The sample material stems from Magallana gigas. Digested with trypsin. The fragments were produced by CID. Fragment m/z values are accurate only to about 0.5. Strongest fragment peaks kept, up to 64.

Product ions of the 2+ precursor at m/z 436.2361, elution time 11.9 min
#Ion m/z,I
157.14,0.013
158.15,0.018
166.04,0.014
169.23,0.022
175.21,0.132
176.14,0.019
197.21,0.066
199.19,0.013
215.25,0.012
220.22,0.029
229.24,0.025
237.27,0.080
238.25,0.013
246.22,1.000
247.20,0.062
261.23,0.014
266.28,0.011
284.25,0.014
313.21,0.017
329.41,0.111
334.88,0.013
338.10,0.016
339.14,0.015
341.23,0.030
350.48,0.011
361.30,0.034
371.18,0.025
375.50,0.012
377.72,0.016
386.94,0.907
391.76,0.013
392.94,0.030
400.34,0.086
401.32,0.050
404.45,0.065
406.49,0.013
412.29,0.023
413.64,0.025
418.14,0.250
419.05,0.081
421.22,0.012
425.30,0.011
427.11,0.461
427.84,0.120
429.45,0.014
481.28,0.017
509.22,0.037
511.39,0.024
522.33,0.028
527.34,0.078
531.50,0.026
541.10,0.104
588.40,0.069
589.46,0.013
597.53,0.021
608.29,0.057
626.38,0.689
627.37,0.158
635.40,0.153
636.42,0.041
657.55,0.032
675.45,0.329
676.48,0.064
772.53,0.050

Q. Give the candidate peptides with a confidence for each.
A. VPSGVADAR
How sure: 99%

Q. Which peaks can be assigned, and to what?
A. y2 = 246.22 | y8++ = 386.94 | b7 = 626.38 | p-H2O++ = 427.11 | y7 = 675.45 | b7 iso1 = 627.37 | y1 = 175.21 | y7-H2O++ = 329.41 | y6 = 588.40 | b2 = 197.21 | y7 iso1 = 676.48 | b7-H2O = 608.29 | y8 = 772.53 | y3 = 361.30 | b4 = 341.23 | y5 = 531.50 | y2-NH3 = 229.24 | b6 = 511.39 | a5 = 412.29 | a2 = 169.23 | y6 iso1 = 589.46

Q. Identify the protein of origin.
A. Uncharacterized protein (A0A8W8J810), residues 625 to 633; number of other genes with the same peptide: 2.